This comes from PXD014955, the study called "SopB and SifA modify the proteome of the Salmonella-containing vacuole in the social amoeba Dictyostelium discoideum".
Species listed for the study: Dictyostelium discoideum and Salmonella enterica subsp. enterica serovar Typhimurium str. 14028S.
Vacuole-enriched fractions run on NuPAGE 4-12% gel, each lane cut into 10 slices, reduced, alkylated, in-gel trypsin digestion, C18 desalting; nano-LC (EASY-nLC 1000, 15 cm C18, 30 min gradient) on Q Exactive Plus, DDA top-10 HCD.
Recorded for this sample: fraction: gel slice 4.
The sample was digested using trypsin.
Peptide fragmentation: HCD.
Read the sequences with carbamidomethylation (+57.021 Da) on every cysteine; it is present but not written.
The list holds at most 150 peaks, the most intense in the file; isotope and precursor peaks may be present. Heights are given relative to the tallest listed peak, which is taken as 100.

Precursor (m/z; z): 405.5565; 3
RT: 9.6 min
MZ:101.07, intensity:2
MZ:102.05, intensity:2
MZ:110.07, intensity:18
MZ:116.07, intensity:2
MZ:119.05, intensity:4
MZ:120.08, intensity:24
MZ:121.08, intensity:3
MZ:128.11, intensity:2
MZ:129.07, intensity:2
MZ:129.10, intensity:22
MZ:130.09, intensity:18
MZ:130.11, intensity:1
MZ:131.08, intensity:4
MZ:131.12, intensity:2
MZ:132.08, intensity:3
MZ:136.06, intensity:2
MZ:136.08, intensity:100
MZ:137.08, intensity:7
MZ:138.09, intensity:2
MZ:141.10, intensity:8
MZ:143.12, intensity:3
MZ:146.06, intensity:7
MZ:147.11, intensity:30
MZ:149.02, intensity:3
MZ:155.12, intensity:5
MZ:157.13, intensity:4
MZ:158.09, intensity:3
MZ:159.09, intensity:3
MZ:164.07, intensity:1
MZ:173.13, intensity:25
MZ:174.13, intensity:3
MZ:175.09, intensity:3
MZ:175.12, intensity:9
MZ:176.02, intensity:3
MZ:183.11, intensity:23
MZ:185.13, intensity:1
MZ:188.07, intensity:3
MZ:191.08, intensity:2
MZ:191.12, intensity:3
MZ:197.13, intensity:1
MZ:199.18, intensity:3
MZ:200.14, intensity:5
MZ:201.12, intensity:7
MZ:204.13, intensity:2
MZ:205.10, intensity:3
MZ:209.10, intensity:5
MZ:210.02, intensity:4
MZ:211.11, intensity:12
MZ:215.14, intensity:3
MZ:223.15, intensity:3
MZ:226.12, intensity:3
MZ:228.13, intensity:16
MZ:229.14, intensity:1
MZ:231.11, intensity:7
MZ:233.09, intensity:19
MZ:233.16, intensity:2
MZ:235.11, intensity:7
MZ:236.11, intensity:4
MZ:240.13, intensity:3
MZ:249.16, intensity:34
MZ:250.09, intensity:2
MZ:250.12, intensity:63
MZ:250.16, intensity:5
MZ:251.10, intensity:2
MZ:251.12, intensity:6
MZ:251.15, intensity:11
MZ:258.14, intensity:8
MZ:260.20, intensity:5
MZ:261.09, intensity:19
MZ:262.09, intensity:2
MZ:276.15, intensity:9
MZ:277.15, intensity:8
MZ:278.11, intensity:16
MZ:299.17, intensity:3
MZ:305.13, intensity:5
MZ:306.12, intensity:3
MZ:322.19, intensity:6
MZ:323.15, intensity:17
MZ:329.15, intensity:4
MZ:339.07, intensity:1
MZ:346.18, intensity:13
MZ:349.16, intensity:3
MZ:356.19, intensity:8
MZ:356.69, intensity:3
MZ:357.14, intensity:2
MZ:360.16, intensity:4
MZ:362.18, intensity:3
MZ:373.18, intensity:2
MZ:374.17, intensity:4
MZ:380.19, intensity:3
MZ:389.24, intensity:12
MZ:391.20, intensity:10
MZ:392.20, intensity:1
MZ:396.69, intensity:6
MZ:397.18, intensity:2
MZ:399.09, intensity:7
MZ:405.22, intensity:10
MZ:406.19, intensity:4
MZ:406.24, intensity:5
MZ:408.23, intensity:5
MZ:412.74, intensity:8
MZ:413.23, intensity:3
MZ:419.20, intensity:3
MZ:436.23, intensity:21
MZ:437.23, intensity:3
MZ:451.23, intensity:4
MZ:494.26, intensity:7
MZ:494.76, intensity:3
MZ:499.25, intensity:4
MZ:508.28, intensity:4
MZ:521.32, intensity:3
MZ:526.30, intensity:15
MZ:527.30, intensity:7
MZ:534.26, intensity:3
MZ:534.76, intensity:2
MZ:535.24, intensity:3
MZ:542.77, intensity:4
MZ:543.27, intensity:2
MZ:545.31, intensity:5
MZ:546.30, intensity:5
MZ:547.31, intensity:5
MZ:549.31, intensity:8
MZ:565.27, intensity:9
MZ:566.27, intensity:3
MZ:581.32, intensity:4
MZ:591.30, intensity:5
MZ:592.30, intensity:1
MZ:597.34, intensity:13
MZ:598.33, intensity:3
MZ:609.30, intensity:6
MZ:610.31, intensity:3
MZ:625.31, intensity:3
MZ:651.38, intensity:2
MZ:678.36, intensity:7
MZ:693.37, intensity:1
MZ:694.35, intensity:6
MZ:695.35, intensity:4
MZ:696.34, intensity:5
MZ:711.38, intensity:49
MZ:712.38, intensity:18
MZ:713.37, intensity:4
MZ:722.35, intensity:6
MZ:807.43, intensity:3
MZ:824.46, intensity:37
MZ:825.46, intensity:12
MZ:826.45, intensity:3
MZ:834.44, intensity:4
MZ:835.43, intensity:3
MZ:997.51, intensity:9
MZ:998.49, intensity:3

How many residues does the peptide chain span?
Residues: 10.

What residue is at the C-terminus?
Lysine, K.

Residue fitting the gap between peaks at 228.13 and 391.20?
Peak-to-peak difference 163.07; matches tyrosine (Y), residue mass 163.06.

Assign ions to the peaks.
y1 +K: 147.11
y2 +E: 276.15
y3 +L: 389.24
y4 +H: 526.30
y5 +A: 597.34
y5²⁺: 299.17
y6 +N: 711.38
y6²⁺: 356.19
y7 +L: 824.46
y7²⁺: 412.74
y8²⁺ +Y: 494.26
b2 +IN: 228.13
b3 +Y: 391.20
y1-H2O: 129.10
y1-NH3: 130.09
y2-H2O: 258.14
y4-H2O: 508.28
y6-H2O: 693.37
y6-NH3: 694.35
y7-NH3: 807.43
y9-NH3²⁺: 542.77
b2-NH3: 211.11
b3-H2O: 373.18
b3-NH3: 374.17
a2: 200.14
AH internal: 209.10
HL-CO internal: 223.15
NY-CO internal: 250.12
HL internal: 251.15
NY internal: 278.11
AHL internal: 322.19
NAH internal: 323.15
HLE-H2O internal: 362.18
HLE internal: 380.19
LNAH internal: 436.23
AHLE internal: 451.23
Imm-E: 102.05
Imm-H: 110.07
Imm-Y: 136.08
y1-H2O+i: 130.11
Imm-Y+i: 137.08
b2+i: 229.14
NY-CO internal+i: 251.12
y6²⁺+i: 356.69
b3+i: 392.20
y7²⁺+i: 413.23
LNAH internal+i: 437.23
y8²⁺+i: 494.76
y4+i: 527.30
y9-NH3²⁺+i: 543.27
y6-NH3+i: 695.35
y6+i: 712.38
y7+i: 825.46

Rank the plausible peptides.
INYLNAHLEK
P(correct): 99%
Not ruled out: none in contention

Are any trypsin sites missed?
There are none.

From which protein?
Uncharacterized protein (DDB_G0289469, Q54HG8, Dictyostelium discoideum), residues 551 to 560.

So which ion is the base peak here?
m/z 136.08 is identified as Imm-Y, representing the immonium ion of tyrosine.